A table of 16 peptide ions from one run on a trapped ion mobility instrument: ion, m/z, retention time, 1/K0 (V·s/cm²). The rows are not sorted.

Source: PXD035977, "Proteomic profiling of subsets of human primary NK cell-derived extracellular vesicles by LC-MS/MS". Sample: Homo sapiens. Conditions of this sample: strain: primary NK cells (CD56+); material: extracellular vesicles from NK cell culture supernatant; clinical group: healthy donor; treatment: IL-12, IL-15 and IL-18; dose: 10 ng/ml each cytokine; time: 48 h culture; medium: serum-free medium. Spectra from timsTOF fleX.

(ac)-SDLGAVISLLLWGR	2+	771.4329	65.9	1.108
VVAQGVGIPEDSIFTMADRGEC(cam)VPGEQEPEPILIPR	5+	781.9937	50.3	1.060
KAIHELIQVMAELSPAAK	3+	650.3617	35.8	0.916
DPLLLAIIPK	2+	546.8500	50.8	0.895
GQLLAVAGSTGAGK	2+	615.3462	38.5	0.993
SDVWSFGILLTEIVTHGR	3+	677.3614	61.6	0.971
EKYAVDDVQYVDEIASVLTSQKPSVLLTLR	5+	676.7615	57.6	0.943
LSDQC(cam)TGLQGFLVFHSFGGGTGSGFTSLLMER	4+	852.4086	56.5	1.104
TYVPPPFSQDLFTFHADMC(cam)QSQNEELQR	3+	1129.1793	46.4	1.093
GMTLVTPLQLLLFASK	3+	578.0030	63.2	0.869
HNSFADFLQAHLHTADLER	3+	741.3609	34.1	0.988
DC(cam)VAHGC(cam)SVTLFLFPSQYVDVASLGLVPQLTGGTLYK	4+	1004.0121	63.3	1.234
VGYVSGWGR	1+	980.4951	17.9	1.273
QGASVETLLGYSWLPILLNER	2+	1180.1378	62.4	1.273
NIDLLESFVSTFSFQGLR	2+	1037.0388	64.0	1.217
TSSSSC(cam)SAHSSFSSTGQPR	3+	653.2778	8.0	0.933